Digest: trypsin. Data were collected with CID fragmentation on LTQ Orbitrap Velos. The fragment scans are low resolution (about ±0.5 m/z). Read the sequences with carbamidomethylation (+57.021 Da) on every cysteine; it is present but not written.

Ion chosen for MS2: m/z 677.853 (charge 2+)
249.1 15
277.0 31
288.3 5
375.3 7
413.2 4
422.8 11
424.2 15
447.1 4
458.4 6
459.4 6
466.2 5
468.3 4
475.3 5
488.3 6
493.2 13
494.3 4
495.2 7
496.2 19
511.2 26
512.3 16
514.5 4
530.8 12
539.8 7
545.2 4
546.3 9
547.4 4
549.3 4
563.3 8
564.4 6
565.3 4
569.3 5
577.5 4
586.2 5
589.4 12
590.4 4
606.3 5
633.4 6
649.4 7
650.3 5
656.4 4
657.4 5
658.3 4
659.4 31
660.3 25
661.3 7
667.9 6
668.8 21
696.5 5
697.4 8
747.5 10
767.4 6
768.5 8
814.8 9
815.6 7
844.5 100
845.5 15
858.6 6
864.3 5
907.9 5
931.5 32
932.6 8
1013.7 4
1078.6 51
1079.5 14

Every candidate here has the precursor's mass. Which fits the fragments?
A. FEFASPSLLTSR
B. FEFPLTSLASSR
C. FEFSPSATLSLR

C. b and y ions matched: 8 for A, 6 for B and 15 for C.

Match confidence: 0.99
Assignments: a2 (249.1), b2 (277.0), y2 (288.3), y3 (375.3), y8^2 (422.8), b3 (424.2), y4 (488.3), b4-18 (493.2), b4-18+i (494.3), b4 (511.2), y10-18^2 (530.8), y10^2 (539.8), y5 (589.4), y5+i (590.4), parent-18^2 (668.8), y7 (747.5), y8 (844.5), y8+i (845.5), y9 (931.5), y9+i (932.6), y10 (1078.6), y10+i (1079.5)